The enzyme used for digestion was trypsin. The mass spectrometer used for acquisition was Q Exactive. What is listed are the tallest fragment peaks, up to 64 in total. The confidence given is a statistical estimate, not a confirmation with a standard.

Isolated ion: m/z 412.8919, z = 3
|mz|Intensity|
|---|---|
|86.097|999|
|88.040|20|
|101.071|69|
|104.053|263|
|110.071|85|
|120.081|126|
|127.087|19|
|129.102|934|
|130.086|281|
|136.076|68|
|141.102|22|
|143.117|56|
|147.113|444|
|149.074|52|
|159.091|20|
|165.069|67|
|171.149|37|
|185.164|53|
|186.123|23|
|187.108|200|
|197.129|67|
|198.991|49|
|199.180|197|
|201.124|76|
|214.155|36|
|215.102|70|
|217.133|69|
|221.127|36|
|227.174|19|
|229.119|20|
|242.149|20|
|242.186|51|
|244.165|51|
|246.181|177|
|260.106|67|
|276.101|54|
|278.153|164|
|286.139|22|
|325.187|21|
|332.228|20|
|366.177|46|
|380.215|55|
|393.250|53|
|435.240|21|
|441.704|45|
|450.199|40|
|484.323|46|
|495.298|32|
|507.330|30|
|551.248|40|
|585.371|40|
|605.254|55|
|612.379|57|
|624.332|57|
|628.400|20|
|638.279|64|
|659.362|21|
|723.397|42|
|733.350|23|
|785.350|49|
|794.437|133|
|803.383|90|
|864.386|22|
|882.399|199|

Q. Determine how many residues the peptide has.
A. It has 11 residues.

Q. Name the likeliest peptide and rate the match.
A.
* ILKPFSTGDMK (confident, 99%)

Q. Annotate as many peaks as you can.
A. 86.097 = imm L/I; 88.040 = imm D; 104.053 = imm M; 120.081 = imm F; 129.102 = y1-18; 130.086 = y1-17; 147.113 = y1; 199.180 = a2; 227.174 = b2; 242.186 = internal-LK; 278.153 = y2; 441.704 = y8(2+); 450.199 = y4; 551.248 = y5; 605.254 = internal-PFSTGD; 638.279 = y6; 785.350 = y7; 864.386 = y8-18; 882.399 = y8